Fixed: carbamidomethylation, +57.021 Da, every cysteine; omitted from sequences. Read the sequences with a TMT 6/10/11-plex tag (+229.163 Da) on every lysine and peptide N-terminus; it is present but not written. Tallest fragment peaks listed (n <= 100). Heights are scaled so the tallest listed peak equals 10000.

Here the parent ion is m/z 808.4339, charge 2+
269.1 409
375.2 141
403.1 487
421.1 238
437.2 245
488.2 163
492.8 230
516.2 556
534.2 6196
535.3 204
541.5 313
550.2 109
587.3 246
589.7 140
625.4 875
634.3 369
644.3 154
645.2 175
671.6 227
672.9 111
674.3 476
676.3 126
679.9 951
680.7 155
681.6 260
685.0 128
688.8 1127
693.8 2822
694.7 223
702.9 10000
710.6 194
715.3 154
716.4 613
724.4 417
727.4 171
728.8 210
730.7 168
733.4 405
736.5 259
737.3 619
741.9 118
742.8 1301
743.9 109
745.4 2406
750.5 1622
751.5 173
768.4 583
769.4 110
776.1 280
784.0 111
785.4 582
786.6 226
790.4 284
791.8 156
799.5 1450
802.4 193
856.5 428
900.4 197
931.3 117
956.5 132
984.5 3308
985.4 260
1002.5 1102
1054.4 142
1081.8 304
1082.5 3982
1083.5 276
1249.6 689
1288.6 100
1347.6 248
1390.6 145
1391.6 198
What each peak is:
y2	269.1
y4	437.2
b5-H3PO4²⁺	492.8
y5-H2O	516.2
y5	534.2
y5+i	535.3
b1	587.3
b8-H3PO4²⁺	625.4
b8²⁺	674.3
b9-H3PO4²⁺	693.8
b2	716.4
y7	733.4
b9²⁺	742.8
b3-H3PO4	785.4
p-H2O²⁺	799.5
y8-H3PO4	802.4
b4-H3PO4	856.5
y9-H3PO4	931.3
b5-H3PO4	984.5
b5-H3PO4+i	985.4
b6-H3PO4	1081.8
b5	1082.5
b5+i	1083.5
b8-H3PO4	1249.6
b8	1347.6
ID: KES[+79.9663]AQPPAHL (prob. 99%)
PTMs: phosphorylation on S3
Formula: C63[13C]8H117N16[15N]2O22P
Error: -0.3 ppm
Explained intensity: 50%
Protein match: Copper chaperone for superoxide dismutase (CCS, O14618)
Protein positions: 265-274
Protein's organism: Homo sapiens
Precursor neutral mass: 1614.853 Da

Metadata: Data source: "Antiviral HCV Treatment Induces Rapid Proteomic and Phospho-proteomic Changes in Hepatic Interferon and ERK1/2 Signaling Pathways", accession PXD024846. Biological source: Homo sapiens. Recorded for this sample: material: liver biopsy; clinical group: chronic hepatitis C virus infection; treatment: before and after direct-acting antiviral therapy mixed in TMT plex. Data acquired on Orbitrap Fusion. Fragment m/z values are accurate only to about 0.5.